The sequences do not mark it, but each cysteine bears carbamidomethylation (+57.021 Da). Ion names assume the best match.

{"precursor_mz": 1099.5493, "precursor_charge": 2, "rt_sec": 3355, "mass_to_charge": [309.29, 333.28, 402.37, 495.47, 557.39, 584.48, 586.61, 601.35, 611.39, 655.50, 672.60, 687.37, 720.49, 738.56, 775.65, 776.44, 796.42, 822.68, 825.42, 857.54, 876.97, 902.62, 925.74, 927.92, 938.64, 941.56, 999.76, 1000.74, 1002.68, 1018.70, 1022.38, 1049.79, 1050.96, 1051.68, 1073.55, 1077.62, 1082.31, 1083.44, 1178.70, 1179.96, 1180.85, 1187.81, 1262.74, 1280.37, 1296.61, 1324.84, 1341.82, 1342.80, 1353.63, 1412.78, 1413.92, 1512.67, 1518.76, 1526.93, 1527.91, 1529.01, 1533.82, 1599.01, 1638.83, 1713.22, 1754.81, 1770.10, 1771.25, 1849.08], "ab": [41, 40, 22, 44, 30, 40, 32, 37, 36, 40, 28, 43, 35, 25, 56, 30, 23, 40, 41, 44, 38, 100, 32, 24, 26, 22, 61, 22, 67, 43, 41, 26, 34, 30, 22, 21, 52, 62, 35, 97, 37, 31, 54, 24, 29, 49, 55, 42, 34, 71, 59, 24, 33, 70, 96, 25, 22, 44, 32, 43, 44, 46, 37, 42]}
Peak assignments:
y2 +WK	333.28
y6	687.37
y8 +QS	902.62
y9 +F	1049.79
y10 +E	1178.70
y11 +Y	1341.82
y12 +A	1412.78
y13 +N	1526.93
y19++	999.76
b7	601.35
b8 +A	672.60
b10 +NA	857.54
b13 +YEF	1296.61
a5	402.37
y11 isotope	1342.80
y12 isotope	1413.92
Leading candidate: SLTGAGNANAYEFQSGLAIWK
ID confidence: firm
Elemental formula: C99H148N26O31
Calculated monoisotopic mass: 2197.0804 Da
Cleavages seen: 10 of 20
Protein: Leucine-binding protein domain-containing protein (ACA1_279470, L8H749)
Position in protein: 375-395
Observed mass: 2197.084 Da
Cleavage: one end was not made by the enzyme
Order not fixed by the main ion series: S1-L2, T3-N7, Q14-S15, G16-I19, W20-K21

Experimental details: The sample under study is from Acanthamoeba castellanii. Digestion enzyme: trypsin. Acquired on LTQ Orbitrap with CID. Fragment masses are of low resolution, good to about 0.5 m/z.